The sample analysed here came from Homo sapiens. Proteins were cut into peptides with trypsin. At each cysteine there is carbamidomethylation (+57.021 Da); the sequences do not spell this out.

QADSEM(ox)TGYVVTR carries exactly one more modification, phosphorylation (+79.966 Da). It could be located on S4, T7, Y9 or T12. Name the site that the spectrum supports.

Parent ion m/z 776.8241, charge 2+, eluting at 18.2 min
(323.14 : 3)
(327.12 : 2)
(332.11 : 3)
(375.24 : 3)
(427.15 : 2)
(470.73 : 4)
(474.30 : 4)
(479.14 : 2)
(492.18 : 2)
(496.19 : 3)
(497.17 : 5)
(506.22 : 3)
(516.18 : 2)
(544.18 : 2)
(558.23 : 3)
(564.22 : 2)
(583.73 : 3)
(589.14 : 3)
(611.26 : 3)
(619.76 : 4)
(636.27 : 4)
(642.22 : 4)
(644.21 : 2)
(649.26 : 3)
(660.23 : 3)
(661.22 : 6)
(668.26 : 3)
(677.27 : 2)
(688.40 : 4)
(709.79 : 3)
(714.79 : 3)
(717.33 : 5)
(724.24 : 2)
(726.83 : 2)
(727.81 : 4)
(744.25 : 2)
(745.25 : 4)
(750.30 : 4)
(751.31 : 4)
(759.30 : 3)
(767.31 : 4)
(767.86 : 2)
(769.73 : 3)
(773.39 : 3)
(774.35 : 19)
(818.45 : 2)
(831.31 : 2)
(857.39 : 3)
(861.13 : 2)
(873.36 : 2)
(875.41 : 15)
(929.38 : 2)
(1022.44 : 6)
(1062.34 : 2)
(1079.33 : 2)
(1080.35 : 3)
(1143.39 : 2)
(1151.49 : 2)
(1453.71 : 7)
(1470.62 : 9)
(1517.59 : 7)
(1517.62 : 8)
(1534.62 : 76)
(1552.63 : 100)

Modification site Y9, peptide QADSEM(ox)TGY(ph)VVTR. Localization to Y9 is in line with y5 at 717.33 and y6 at 774.35; localization to T7 is not. The site that agrees with y3 at 375.24, y4 at 474.30 and b9 at 1079.33 is Y9 and not T12. The signal assigned to y6 at 774.35, y7 at 875.41 and y8 at 1022.44 is compatible with Y9 and not with S4.

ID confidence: high
Annotated peaks: precursor (1552.63); y6 (774.35); y7 (875.41); y8 (1022.44); b6-NH3 (661.22); y5 (717.33); y10++ (619.76); y4 (474.30); y10-NH3++ (611.26); y7-H2O (857.39); b6-H2O (660.23); y11-H2O++ (668.26); y3 (375.24); y9 (1151.49); b9 (1079.33); y11++ (677.27)